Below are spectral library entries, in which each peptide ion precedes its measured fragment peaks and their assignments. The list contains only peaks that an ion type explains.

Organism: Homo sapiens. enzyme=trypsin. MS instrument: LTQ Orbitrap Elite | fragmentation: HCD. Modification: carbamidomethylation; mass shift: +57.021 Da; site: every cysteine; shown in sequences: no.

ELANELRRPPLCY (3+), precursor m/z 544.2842
1. 133.043,213 [imm(C(cam))]
2. 136.075,410 [imm(Y)]
3. 182.081,300 [y1]
4. 186.089,88 [int(AN)]
5. 215.140,341 [a2]
6. 342.112,128 [y2]
7. 482.764,90 [b8-H2O++]
8. 537.794,89 [y8++]
9. 602.317,73 [y9++]
10. 636.364,258 [b11-H2O++]
11. 659.341,321 [y10++]
12. 694.859,999 [y11++]
13. 716.375,109 [b12-H2O++]
14. 716.883,114 [b12-H2O++ M+1]
15. 751.398,127 [y12++]
Confidence in the match: 99%

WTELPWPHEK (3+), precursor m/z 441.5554
1. 129.102,263 [y1-H2O]
2. 130.085,67 [y1-NH3]
3. 147.112,74 [y1]
4. 159.091,999 [imm(W)]
5. 203.102,99 [int(TE-CO)]
6. 231.097,197 [int(TE)]
7. 235.119,367 [int(PH)]
8. 255.636,88 [y4++]
9. 256.143,134 [int(PW-CO)]
10. 258.146,62 [y2-H2O]
11. 267.108,87 [int(HE)]
12. 276.155,92 [y2]
13. 284.139,131 [int(PW)]
14. 364.161,112 [int(PHE)]
15. 397.203,136 [y6++]
16. 413.214,237 [y3]
17. 492.254,72 [y4-H2O]
18. 510.266,790 [y4]
19. 696.347,98 [y5]
20. 793.395,194 [y6]
Confidence in the match: 99%

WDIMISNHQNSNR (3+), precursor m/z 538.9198
1. 159.091,999 [imm(W)]
2. 175.119,182 [y1]
3. 201.124,254 [int(IS)]
4. 217.137,531 [int(IM-CO)]
5. 229.118,176 [int(DI)]
6. 245.131,271 [int(IM)]
7. 302.113,305 [b2]
8. 378.179,204 [y6++]
9. 470.205,162 [y8-NH3++]
10. 478.718,387 [y8++]
11. 490.234,437 [y4]
12. 526.750,138 [y9-NH3++]
13. 535.261,282 [y9++]
14. 600.781,400 [y10++]
15. 618.293,380 [y5]
16. 714.830,141 [y12++]
17. 755.351,187 [y6]
18. 869.408,237 [y7]
19. 939.404,137 [y8-NH3]
20. 956.429,585 [y8]
21. 1069.516,241 [y9]
22. 1200.555,142 [y10]
Confidence in the match: 99%

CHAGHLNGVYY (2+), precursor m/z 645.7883
1. 136.075,999 [imm(Y)]
2. 182.081,150 [y1]
3. 282.110,62 [b5++]
4. 285.156,41 [int(LNG)]
5. 298.097,188 [b2]
6. 338.652,45 [b6++]
7. 345.144,286 [y2]
8. 369.132,64 [b3]
9. 395.674,215 [b7++]
10. 415.180,72 [b8-H2O++]
11. 415.672,106 [b8-NH3++]
12. 424.185,834 [b8++]
13. 473.720,122 [b9++]
14. 535.218,74 [a5]
15. 563.213,243 [b5]
16. 648.300,49 [a6]
17. 676.299,110 [b6]
18. 790.343,59 [b7]
19. 830.333,69 [b8-NH3]
20. 847.361,251 [b8]
21. 918.432,164 [a9]
22. 929.407,64 [b9-NH3]
23. 946.433,259 [b9]
Confidence in the match: 99%

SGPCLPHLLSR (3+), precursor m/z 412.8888
1. 145.059,141 [b2]
2. 175.119,519 [y1]
3. 313.191,149 [y5++]
4. 361.718,544 [y6++]
5. 364.869,399 [y9+++]
6. 375.234,313 [y3]
7. 488.320,296 [y4]
8. 498.281,172 [y8++]
9. 605.288,150 [int(PCLPH)]
10. 625.380,174 [y5]
11. 722.426,999 [y6]
12. 835.510,177 [y7]
Confidence in the match: 99%